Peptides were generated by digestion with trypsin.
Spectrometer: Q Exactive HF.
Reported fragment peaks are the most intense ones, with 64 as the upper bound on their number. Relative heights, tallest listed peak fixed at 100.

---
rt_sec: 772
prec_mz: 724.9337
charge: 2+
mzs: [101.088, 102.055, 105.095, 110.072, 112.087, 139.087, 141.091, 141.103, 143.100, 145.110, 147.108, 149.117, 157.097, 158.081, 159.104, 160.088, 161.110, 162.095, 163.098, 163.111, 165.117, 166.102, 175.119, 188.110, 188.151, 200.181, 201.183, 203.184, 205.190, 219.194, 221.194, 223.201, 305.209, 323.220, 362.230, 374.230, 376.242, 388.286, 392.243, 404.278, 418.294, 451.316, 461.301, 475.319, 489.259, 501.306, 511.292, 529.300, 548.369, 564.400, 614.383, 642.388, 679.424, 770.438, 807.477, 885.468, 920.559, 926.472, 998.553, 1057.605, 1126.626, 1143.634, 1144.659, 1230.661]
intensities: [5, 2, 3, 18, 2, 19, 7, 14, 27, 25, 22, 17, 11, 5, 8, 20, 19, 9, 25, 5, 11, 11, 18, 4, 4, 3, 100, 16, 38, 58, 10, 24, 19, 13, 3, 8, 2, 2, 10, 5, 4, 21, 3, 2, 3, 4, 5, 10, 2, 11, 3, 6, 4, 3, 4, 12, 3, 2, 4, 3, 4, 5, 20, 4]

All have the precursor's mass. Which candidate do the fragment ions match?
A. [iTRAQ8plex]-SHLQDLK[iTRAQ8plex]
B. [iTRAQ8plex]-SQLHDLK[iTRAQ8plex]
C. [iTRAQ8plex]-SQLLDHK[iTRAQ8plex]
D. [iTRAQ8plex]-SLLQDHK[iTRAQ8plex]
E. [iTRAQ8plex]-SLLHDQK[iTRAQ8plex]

Pick A, [iTRAQ8plex]-SHLQDLK[iTRAQ8plex]. Matched fragment ions of the b and y series: 11 for A, 7 for B, 3 for C, 3 for D and 3 for E.

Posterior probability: 0.99
Fragment matches: 110.072 -> imm. H, 305.209 -> whole tag, 392.243 -> b1, 451.316 -> y1, 501.306 -> a2, 511.292 -> b2-H2O, 529.300 -> b2, 564.400 -> y2, 614.383 -> a3, 642.388 -> b3, 679.424 -> y3, 770.438 -> b4, 807.477 -> y4, 885.468 -> b5, 920.559 -> y5, 998.553 -> b6